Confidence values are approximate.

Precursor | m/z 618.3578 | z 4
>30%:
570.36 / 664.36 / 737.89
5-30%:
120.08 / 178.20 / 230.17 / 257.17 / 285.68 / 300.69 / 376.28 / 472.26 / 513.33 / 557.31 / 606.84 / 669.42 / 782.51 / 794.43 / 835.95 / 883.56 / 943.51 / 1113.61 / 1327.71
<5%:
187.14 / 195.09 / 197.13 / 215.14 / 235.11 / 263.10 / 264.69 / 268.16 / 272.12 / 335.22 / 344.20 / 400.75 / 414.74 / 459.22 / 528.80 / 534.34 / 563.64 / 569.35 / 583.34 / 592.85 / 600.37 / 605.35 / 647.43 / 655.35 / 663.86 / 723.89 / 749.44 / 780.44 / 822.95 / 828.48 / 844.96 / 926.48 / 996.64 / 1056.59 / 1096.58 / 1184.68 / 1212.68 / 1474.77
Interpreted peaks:
| m/z | ion |
|---|---|
| 664.36 | b10++ |
| 737.89 | b11++ |
| 570.36 | y3+ |
| 376.28 | y1+ |
| 669.42 | y4+ |
| 472.26 | b6++ |
| 557.31 | b8++ |
| 835.95 | b13-H2O++ |
| 120.08 | immonium F |
| 1327.71 | b10+ |
| 513.33 | y2+ |
| 230.17 | intact tag |
| 257.17 | y2++ |
| 300.69 | b3++ |
| 794.43 | b12++ |
| 606.84 | b9++ |
| 285.68 | y3++ |
| 943.51 | b6+ |
| 883.56 | y6+ |
| 782.51 | y5+ |
| 1113.61 | b8+ |
| 335.22 | y4++ |
| 528.80 | b7++ |
| 844.96 | b13++ |
| 1474.77 | b11+ |
| 600.37 | b3+ |
| 414.74 | b5++ |
| 926.48 | b6-NH3+ |
| 235.11 | int DF-CO |
| 1212.68 | b9+ |
| 195.09 | int GH |
| 215.14 | int LT |
| 583.34 | b3-NH3+ |
| 187.14 | int LT-CO |
| 1184.68 | a9+ |
| 197.13 | int LT-H2O |
| 655.35 | b10-H2O++ |
| 1056.59 | b7+ |
| 263.10 | int DF |
| 272.12 | int GVD |
| 996.64 | y7+ |
| 828.48 | b5+ |
| 1096.58 | b8-NH3+ |
Peptide matches:
#1 [TMT6plex]-RVDVEDLGVDFLTIVGHK[TMT6plex] | confident, 99%
Modifications: a TMT 6/10/11-plex tag on the N-terminus and a TMT 6/10/11-plex tag on K18
Calculated mass: 2469.3997 Da
Intensity explained: 92%
Bonds covered: 14 of 17
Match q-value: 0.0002
Protein match: Selenocysteine lyase (Scly, Q9JLI6)
Position in protein: 230-247
Protein's organism: Mus musculus
Neutral mass: 2469.402 Da
Order not fixed by the main ion series: R1-D3, V4-E5

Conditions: The biological source of the sample is Mus musculus. The protease here was trypsin. Data were collected with HCD fragmentation on Orbitrap Fusion Lumos.